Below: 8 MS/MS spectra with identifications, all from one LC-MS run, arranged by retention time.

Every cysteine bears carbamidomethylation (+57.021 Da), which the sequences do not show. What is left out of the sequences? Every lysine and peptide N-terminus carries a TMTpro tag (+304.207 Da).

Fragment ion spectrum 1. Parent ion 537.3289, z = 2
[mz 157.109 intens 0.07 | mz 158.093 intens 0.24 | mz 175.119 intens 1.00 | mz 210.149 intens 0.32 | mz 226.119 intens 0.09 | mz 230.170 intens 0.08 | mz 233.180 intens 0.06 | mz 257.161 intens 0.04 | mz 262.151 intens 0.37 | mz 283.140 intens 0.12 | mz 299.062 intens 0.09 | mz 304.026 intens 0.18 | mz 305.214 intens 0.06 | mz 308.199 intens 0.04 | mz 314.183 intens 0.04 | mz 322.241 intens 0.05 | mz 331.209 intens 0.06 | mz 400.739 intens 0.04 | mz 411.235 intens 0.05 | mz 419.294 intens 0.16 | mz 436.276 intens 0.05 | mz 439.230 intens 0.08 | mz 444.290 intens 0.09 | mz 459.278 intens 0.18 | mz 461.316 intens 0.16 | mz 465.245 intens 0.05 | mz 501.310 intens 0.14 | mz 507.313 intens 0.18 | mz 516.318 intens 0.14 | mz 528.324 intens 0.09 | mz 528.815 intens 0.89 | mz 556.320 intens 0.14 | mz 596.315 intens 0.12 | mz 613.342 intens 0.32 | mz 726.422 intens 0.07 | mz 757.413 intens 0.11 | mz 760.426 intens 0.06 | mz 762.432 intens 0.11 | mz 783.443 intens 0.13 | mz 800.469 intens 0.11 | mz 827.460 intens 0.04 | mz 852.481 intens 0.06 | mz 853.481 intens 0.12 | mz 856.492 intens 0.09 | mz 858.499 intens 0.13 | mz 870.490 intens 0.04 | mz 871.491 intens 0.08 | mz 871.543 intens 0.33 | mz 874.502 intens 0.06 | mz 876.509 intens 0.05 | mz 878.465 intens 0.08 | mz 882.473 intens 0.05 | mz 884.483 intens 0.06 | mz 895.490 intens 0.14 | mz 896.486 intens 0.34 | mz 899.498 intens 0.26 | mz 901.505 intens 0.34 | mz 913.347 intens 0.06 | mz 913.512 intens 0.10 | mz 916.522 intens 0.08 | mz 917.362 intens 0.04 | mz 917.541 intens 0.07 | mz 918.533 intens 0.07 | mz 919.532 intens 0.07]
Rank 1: RGPQGVR
Confidence: confident, 99%
Close rivals: -
Precursor error: +0.6 ppm
Annotation:
175.119 y1 +R
331.209 y3 +GV
556.320 y5 +PQ
613.342 y6 +G
461.316 b1 +R
800.469 b5
400.739 b5^2+
157.109 y1-H2O
158.093 y1-NH3
257.161 y2-NH3
314.183 y3-NH3
596.315 y6-NH3
501.310 b2-NH3
726.422 b4-NH3
783.443 b5-NH3
528.324 precursor-H2O^2+
528.815 precursor-NH3^2+
283.140 int GPQ
305.214 intact tag

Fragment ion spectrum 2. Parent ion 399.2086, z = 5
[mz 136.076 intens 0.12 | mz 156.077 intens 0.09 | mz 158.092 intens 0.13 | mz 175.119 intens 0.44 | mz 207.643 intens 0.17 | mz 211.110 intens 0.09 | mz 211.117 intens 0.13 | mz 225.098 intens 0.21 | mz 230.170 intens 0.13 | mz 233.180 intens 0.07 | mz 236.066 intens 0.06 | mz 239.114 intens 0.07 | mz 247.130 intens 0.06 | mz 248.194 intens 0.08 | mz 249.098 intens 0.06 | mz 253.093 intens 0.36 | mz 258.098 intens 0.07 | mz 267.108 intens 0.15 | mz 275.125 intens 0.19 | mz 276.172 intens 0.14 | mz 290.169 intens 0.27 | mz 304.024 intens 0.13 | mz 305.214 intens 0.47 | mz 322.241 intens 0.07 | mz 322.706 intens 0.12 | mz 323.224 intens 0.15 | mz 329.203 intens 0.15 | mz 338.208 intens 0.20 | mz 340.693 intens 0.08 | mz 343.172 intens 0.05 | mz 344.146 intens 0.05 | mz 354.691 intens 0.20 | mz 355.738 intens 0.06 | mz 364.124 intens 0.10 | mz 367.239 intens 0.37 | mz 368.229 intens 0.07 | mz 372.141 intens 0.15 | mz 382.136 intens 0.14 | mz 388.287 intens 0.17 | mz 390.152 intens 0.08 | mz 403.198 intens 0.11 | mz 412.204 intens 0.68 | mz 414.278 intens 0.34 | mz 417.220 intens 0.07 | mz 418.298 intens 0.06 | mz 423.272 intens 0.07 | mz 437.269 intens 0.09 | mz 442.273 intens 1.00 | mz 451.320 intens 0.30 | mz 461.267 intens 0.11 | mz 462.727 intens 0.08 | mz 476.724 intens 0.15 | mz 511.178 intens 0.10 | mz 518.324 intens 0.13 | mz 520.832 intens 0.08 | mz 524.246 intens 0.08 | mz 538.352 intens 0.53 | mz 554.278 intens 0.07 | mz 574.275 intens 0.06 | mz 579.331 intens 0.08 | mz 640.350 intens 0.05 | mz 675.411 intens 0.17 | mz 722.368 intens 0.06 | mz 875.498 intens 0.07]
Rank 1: HHEDEIDHHSK
Confidence: confident, 99%
Close rivals: -
Precursor error: -2.0 ppm
Annotation:
451.320 y1 +K
538.352 y2 +S
675.411 y3 +H
338.208 y3^2+
442.273 b1 +H
579.331 b2 +H
290.169 b2^2+
354.691 b3^2+ +E
412.204 b4^2+ +D
476.724 b5^2+ +E
329.203 y3-H2O^2+
403.198 b4-H2O^2+
414.278 a1
225.098 int HS
239.114 int HE-CO
247.130 int HH-CO
249.098 int HE-H2O
253.093 int DH
267.108 int HE
275.125 int HH
364.124 int HED-H2O
382.136 int HED
390.152 int DHH
511.178 int HEDE
305.214 intact tag

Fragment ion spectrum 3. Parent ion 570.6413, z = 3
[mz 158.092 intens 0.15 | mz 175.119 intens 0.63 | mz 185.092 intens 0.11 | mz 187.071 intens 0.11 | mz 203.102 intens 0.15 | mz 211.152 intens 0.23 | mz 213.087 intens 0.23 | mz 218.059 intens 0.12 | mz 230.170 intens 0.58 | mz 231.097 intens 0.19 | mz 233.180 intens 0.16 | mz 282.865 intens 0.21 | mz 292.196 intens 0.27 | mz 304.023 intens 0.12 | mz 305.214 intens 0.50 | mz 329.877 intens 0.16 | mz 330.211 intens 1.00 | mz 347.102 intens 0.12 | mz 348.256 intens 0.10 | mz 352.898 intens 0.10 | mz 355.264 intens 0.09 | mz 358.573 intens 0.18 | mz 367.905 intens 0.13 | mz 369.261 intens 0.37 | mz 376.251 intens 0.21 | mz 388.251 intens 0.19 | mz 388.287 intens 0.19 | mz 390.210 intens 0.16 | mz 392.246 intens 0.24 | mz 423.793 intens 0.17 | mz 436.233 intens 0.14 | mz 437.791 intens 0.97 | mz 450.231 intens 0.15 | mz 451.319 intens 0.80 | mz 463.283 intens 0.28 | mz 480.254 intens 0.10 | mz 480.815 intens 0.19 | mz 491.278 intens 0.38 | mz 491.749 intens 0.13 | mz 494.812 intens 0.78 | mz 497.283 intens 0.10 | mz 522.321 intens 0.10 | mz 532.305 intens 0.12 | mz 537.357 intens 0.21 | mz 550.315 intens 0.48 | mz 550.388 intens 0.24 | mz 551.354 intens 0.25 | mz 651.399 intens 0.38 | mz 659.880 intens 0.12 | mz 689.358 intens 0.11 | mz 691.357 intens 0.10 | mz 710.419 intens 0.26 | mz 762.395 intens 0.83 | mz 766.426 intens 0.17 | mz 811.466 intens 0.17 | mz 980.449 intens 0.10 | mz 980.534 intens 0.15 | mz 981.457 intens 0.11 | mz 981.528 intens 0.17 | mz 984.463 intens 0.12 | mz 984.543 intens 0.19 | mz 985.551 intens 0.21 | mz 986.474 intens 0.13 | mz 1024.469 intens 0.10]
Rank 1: SASPDHTCVK
Confidence: confident, 99%
Close rivals: -
Precursor error: -2.5 ppm
Annotation:
451.319 y1 +K
550.388 y2 +V
710.419 y3 +C
811.466 y4 +T
392.246 b1 +S
463.283 b2 +A
550.315 b3 +S
762.395 b5 +PD
450.231 b6^2+ +H
532.305 b3-H2O
491.749 b7-H2O^2+
522.321 a3
305.214 intact tag

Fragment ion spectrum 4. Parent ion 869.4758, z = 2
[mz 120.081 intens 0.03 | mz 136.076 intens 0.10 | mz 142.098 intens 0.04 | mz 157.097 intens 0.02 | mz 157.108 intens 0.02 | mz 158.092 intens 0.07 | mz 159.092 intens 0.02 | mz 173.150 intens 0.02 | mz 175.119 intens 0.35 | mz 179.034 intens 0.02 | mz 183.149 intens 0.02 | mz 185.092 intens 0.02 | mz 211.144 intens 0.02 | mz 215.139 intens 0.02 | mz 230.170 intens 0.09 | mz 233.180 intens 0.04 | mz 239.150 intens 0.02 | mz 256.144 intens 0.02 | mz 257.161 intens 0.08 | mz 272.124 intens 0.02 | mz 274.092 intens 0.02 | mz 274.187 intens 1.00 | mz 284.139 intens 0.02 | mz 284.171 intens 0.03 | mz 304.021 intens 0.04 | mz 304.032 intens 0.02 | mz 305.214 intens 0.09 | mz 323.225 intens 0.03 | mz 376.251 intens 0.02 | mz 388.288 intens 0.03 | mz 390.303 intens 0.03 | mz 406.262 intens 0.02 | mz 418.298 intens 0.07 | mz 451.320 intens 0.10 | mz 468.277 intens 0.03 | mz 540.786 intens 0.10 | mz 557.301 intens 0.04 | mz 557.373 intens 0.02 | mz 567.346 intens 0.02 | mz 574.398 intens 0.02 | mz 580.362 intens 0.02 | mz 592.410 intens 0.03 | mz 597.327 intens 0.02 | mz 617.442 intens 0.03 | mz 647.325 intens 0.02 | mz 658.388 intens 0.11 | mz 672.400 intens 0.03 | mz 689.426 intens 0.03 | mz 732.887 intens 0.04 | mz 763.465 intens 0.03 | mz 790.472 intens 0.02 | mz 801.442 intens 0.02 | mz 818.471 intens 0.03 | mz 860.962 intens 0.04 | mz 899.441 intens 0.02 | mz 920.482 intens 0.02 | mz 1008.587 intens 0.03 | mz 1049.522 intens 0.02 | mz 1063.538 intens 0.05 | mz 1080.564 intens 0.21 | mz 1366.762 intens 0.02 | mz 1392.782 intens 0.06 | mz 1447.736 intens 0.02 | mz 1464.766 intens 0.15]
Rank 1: LRDEFDIVGDVR
Confidence: confident, 99%
Close rivals: -
Precursor error: -0.7 ppm
Annotation:
175.119 y1 +R
274.187 y2 +V
658.388 y6
920.482 y8 +FD
1049.522 y9 +E
418.298 b1 +L
574.398 b2 +R
689.426 b3 +D
818.471 b4 +E
1080.564 b6 +FD
540.786 b6^2+
597.327 b7^2+ +I
1464.766 b10 +VGD
732.887 b10^2+
157.108 y1-H2O
158.092 y1-NH3
257.161 y2-NH3
557.373 b2-NH3
672.400 b3-NH3
801.442 b4-NH3
1063.538 b6-NH3
1447.736 b10-NH3
390.303 a1
790.472 a4
860.962 precursor-NH3^2+
157.097 int VG
272.124 int VGD
120.081 imm(F)
305.214 intact tag

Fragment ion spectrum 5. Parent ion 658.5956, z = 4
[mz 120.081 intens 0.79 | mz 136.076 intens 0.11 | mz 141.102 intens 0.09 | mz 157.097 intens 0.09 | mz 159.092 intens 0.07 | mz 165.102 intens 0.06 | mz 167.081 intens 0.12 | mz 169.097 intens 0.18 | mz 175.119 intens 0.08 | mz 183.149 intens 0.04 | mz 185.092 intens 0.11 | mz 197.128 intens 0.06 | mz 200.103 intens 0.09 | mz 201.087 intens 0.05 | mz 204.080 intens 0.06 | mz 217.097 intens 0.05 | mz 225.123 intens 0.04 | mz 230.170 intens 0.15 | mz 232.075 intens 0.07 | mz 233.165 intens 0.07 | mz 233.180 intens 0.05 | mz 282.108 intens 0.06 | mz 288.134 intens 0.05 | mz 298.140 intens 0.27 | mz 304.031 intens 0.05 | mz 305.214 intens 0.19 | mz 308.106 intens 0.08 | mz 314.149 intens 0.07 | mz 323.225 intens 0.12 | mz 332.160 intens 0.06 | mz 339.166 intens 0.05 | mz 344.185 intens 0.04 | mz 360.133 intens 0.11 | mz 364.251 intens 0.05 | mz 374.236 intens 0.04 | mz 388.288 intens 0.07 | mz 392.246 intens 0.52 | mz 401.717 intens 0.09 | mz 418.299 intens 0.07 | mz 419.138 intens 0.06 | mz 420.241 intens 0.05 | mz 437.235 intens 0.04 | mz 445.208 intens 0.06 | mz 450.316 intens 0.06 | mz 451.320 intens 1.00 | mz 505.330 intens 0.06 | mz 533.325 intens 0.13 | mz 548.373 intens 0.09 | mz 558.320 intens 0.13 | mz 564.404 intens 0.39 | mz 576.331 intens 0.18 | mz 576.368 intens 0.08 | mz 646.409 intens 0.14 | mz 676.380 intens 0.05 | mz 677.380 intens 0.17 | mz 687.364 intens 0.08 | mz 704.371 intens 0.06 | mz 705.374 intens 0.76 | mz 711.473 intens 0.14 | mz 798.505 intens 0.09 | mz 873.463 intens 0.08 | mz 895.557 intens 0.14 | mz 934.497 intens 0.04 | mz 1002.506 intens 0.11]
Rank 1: SPSEPAEFCAQLDPSFIK
Confidence: confident, 99%
Close rivals: -
Precursor error: -0.5 ppm
Annotation:
451.320 y1 +K
564.404 y2 +I
711.473 y3 +F
798.505 y4 +S
895.557 y5 +P
392.246 b1 +S
576.331 b3 +PS
705.374 b4 +E
873.463 b6 +PA
1002.506 b7 +E
558.320 b3-H2O
687.364 b4-H2O
364.251 a1
677.380 a4
141.102 int PA-CO
157.097 int PS-CO
167.081 int PS-H2O
169.097 int PA
185.092 int PS
200.103 int AQ
201.087 int AE
204.080 int CA-CO
232.075 int CA
298.140 int EPA
308.106 int FC
314.149 int PSF-H2O
332.160 int PSF
360.133 int CAQ
445.208 int PAEF
120.081 imm(F)
305.214 intact tag

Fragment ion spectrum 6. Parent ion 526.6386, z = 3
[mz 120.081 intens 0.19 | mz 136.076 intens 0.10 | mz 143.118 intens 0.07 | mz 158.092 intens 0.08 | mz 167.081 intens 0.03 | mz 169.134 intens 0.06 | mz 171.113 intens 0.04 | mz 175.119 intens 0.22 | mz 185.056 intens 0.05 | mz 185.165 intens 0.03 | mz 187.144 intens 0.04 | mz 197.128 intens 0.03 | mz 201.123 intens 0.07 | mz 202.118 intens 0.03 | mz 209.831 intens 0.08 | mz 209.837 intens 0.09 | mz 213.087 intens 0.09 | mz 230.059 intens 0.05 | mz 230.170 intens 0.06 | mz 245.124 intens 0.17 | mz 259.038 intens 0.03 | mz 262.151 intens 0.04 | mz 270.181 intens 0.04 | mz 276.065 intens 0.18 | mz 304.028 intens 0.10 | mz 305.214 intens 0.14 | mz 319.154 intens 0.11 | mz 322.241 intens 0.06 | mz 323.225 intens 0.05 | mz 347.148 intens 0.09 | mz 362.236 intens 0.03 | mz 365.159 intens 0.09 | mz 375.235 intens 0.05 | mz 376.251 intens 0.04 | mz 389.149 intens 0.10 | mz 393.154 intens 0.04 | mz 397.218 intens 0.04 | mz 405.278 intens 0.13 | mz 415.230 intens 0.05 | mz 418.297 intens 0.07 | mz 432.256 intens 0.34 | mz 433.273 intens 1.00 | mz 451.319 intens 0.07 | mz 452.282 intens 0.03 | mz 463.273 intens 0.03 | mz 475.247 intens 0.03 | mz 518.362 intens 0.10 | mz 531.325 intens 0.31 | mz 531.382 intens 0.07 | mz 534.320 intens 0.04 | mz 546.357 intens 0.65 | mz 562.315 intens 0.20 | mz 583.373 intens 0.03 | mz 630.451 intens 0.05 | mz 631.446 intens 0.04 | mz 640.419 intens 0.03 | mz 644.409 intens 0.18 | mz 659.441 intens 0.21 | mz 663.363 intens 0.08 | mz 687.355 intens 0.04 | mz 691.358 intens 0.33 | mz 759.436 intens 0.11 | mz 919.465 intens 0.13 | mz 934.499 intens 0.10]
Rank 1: QLLCDLVGISR
Confidence: confident, 99%
Close rivals: -
Precursor error: +0.5 ppm
Annotation:
175.119 y1 +R
262.151 y2 +S
375.235 y3 +I
432.256 y4 +G
531.325 y5 +V
644.409 y6 +L
759.436 y7 +D
919.465 y8 +C
433.273 b1 +Q
546.357 b2 +L
659.441 b3 +L
934.499 b5 +CD
158.092 y1-NH3
245.124 y2-NH3
415.230 y4-NH3
405.278 a1
518.362 a2
631.446 a3
143.118 int GI-CO
171.113 int GI
201.123 int IS
270.181 int LVG
276.065 int CD
389.149 int LCD
305.214 intact tag

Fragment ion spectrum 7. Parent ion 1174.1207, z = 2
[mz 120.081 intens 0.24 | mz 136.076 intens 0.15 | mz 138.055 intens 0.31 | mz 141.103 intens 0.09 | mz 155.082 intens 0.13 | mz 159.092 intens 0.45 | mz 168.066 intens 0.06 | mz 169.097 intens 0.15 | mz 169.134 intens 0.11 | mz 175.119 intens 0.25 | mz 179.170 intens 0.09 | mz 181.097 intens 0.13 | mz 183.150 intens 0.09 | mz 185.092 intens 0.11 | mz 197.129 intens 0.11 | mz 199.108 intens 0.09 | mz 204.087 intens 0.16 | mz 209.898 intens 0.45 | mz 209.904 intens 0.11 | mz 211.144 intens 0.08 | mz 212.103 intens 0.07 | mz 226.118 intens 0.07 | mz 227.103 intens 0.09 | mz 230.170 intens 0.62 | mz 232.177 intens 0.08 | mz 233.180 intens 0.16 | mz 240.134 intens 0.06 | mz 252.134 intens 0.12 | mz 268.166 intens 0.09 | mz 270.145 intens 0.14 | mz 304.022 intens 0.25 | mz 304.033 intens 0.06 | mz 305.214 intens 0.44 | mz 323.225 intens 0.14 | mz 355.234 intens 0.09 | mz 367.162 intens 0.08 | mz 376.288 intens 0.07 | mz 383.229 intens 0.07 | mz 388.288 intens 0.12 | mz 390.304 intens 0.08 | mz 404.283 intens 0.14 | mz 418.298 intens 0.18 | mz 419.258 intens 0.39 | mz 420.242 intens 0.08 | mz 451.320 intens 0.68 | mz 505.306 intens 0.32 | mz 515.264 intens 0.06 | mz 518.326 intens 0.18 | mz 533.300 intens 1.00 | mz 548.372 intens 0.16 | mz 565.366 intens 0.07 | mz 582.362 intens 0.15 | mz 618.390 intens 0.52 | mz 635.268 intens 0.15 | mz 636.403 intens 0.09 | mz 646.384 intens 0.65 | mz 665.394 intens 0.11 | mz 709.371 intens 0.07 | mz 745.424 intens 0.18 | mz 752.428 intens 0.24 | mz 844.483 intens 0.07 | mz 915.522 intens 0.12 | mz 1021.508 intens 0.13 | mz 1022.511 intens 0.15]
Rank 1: NNLPTAISDWWYMK
Confidence: confident, 99%
Close rivals: -
Precursor error: -2.5 ppm
Annotation:
451.320 y1 +K
582.362 y2 +M
745.424 y3 +Y
419.258 b1 +N
533.300 b2 +N
646.384 b3 +L
844.483 b5 +PT
915.522 b6 +A
505.306 a2
618.390 a3
252.134 int PTA-H2O
270.145 int PTA
383.229 int LPTA
136.076 imm(Y)
159.092 imm(W)
305.214 intact tag

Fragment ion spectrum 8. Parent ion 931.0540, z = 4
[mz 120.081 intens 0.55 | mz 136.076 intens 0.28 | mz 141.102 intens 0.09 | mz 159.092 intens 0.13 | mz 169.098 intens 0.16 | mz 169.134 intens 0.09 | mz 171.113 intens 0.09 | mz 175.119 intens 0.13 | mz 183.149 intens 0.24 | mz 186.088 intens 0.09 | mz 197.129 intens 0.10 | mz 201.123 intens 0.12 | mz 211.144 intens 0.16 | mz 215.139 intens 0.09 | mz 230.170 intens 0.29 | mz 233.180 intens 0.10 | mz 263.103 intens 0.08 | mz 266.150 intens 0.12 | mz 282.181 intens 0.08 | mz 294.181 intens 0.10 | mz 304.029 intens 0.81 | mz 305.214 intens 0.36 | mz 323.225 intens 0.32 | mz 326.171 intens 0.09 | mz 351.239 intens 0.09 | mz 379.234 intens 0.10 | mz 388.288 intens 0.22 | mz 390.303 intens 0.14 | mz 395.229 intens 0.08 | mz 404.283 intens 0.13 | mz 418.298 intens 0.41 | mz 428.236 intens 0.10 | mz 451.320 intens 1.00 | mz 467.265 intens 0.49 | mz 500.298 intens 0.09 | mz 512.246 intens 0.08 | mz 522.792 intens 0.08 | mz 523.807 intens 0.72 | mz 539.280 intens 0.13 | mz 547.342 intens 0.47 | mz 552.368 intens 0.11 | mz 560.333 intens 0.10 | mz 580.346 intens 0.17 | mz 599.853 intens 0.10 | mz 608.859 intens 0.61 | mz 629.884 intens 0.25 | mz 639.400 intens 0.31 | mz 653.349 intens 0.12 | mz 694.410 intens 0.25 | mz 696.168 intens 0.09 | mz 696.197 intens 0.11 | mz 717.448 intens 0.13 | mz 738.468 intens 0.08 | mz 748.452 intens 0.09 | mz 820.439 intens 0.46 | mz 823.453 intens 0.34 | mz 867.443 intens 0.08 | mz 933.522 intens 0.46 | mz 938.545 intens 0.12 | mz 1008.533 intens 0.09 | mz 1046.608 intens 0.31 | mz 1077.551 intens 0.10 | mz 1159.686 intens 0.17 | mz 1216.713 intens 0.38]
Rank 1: LTADDLLLVLISGGGSALLPAPIPPVTLEEK
Confidence: fairly confident, 90%
Close rivals: -
Precursor error: +1.2 ppm
Annotation:
451.320 y1 +K
560.333 y7^2+
1216.713 y8 +P
608.859 y8^2+
418.298 b1 +L
820.439 b5
933.522 b6 +L
1046.608 b7 +L
1159.686 b8 +L
599.853 y8-H2O^2+
390.303 a1
266.150 int PAP
282.181 int LPA
294.181 int PPV
379.234 int LPAP
395.229 int PPVT
305.214 intact tag

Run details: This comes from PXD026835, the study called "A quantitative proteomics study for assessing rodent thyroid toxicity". Taxonomy: Rattus norvegicus. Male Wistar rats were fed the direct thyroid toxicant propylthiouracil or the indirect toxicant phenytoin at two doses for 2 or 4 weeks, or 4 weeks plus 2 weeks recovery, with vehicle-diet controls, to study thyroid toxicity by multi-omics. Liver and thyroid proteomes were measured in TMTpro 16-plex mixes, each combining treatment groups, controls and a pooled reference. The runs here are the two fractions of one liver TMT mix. Conditions of this sample: strain: Wistar (RjHan:WI), male; material: liver; fraction: 2. Protease used: trypsin. Peptides were fragmented with HCD and the spectra were recorded on Q Exactive HF.